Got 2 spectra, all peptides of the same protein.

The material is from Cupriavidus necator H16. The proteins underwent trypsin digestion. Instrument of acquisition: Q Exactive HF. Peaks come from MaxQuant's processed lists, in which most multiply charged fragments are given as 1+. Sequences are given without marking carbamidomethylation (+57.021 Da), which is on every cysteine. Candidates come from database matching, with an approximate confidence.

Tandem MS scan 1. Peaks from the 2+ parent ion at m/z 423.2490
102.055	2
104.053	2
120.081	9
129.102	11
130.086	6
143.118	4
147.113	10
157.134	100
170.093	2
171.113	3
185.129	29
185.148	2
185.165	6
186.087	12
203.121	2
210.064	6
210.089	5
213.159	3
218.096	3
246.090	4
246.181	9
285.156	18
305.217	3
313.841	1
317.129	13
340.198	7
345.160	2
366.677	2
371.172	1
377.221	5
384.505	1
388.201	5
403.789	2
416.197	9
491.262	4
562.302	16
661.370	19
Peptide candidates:
- ALVANMVK: very high
Fragment assignments: {"M immonium": 104.053, "y(1)-H2O": 129.102, "y(1)-NH3": 130.086, "int VA-CO": 143.118, "y(1)": 147.113, "a(2)": 157.134, "int VA": 171.113, "b(2)": 185.129, "int LV-CO": 185.165, "int AN": 186.087, "int LV": 213.159, "int NM-CO": 218.096, "int NM": 246.090, "y(2)": 246.181, "int VAN": 285.156, "int ANM": 317.129, "int NMV": 345.160, "y(3)": 377.221, "int VANM": 416.197, "y(4)": 491.262, "y(5)": 562.302, "y(6)": 661.370}

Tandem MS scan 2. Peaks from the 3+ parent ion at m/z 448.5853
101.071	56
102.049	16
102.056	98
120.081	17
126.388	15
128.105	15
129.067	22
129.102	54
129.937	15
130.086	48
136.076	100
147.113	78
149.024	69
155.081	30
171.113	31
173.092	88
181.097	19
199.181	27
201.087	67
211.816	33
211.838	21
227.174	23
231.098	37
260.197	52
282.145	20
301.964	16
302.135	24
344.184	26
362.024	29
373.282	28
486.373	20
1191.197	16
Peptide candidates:
- AETPTQTEIIIK: very high
Fragment assignments: {"Q immonium": 101.071, "E immonium": 102.056, "y(1)-H2O": 129.102, "y(1)-NH3": 130.086, "y(1)": 147.113, "a(2)": 173.092, "b(2)": 201.087, "y(2)": 260.197, "b(3)": 302.135, "int TEI": 344.184, "y(3)": 373.282}

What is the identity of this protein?
Large ribosomal subunit protein uL6 (rplF, Q0K634).

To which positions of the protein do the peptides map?
ALVANMVK (70-77), AETPTQTEIIIK (123-134).

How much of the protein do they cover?
Of the 177 residues in the protein, the peptides cover 20, or 11%.